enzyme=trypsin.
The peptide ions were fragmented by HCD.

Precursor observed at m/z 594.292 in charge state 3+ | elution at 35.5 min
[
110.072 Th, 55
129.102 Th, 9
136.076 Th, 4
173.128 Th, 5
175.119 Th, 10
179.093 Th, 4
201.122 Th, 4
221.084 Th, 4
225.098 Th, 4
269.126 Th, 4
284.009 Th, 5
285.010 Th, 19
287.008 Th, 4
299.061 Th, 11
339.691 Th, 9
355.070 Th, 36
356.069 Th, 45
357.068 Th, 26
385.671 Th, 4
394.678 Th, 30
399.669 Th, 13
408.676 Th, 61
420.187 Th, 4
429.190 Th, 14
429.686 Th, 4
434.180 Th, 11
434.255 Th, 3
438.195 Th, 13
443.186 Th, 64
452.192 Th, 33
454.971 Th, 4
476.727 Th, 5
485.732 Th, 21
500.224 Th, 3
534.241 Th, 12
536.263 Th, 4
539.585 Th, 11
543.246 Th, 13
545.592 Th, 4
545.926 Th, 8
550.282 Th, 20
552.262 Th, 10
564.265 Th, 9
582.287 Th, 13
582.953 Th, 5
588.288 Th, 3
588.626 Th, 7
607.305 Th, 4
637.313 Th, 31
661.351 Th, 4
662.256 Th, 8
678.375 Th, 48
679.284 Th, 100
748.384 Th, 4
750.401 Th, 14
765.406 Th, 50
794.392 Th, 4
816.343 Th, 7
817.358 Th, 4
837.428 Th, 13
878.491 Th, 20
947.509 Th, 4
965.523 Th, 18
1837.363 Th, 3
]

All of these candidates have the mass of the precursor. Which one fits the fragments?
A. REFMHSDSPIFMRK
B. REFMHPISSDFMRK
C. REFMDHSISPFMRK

REFMDHSISPFMRK, candidate C. Looking at matched b and y ions, we get 5 for A, 2 for B and 11 for C.

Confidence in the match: confident, 99%
Peak annotations: 679.284 (b5+); 443.186 (b7-H2O++); 408.676 (b6++); 110.072 (imm(H)); 765.406 (y6+); 678.375 (y5+); 452.192 (b7++); 878.491 (y7+); 965.523 (y8+); 543.246 (b9-H2O++); 399.669 (b6-H2O++); 564.265 (b4+); 129.102 (y1-H2O+); 339.691 (y5++); 662.256 (b5-NH3+); 816.343 (b6+); 588.626 (p-H2O+++ isotope); 173.128 (int(SI-CO)); 536.263 (a4+); 225.098 (int(HS)); 661.351 (y5-NH3+); 947.509 (y8-H2O+); 201.122 (int(SI)); 748.384 (y6-NH3+); 269.126 (b2-NH3+); 500.224 (b8-NH3++); 588.288 (p-H2O+++); 434.255 (y3+)